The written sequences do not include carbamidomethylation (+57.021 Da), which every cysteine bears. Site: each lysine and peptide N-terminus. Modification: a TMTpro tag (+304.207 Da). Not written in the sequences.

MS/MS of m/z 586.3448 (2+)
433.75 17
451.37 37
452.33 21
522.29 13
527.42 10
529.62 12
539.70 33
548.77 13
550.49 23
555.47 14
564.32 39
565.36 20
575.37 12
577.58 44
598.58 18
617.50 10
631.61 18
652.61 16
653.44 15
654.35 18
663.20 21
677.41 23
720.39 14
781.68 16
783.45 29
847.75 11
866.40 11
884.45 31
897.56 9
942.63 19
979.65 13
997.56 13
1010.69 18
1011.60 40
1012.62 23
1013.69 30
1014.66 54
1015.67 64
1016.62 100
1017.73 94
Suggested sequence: FSLMTLR
Confidence in the match: favoured, 75%
Alternatives: FSIMTLR (outside chance, 20%)
These differ only by I and L, which have the same mass.
Annotated peaks under the best match: precursor-H2O²⁺ 577.58; b3 652.61; y6 720.39; b4 783.45; b5-H2O 866.40; b5 884.45; b6-H2O 979.65; b6 997.56

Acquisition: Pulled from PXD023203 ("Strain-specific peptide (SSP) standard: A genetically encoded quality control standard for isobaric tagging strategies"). In terms of species, the sample is from Mus musculus. The peptides result from digestion with trypsin. Fragmentation: CID; instrument: Orbitrap Eclipse. Fragment masses are of low resolution, good to about 0.5 m/z.